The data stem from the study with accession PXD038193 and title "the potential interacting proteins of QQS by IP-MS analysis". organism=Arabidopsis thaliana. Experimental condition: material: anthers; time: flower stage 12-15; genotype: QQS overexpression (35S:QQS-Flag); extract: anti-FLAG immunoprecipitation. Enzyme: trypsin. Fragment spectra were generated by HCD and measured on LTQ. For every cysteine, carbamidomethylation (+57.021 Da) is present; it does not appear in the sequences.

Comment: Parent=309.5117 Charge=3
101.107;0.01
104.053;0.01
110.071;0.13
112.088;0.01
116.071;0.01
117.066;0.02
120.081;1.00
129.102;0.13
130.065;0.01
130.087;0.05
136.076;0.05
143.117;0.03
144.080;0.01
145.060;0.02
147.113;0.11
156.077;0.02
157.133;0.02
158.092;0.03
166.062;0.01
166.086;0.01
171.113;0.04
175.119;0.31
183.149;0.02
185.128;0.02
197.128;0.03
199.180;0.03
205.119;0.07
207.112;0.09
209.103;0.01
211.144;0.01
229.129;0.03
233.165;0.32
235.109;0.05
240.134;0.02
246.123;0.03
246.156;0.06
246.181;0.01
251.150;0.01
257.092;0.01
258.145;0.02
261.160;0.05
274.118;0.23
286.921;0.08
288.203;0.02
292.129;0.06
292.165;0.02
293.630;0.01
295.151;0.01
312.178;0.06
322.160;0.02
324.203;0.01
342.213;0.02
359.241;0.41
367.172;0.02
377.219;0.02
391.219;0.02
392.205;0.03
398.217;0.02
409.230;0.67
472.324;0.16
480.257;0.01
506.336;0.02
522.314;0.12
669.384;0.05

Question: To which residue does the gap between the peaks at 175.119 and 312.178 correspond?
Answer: The residue mass of histidine (H) is 137.059, which matches the gap of 137.059.

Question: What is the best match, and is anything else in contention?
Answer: LGSFLPHR
Reliability: firm, 99%

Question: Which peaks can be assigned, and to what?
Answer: 110.071 (imm H); 112.088 (imm R-17); 117.066 (internal-GS-28); 120.081 (imm F); 143.117 (a2); 145.060 (internal-GS); 158.092 (y1-17); 171.113 (b2); 175.119 (y1); 183.149 (internal-LP-28); 205.119 (y3^2); 207.112 (internal-SF-28); 211.144 (internal-LP); 233.165 (internal-FL-28); 235.109 (internal-SF); 240.134 (b3-18); 258.145 (b3); 261.160 (internal-FL); 274.118 (internal-GSF-18); 292.129 (internal-GSF); 295.151 (y2-17); 312.178 (y2); 391.219 (y3-18); 392.205 (y3-17); 398.217 (y7-18^2); 409.230 (y3); 522.314 (y4); 669.384 (y5)

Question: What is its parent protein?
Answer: Cytidine deaminase 1 (CDA1, O65896), residues 145 to 152 (not unique: other genes encoding it, 1).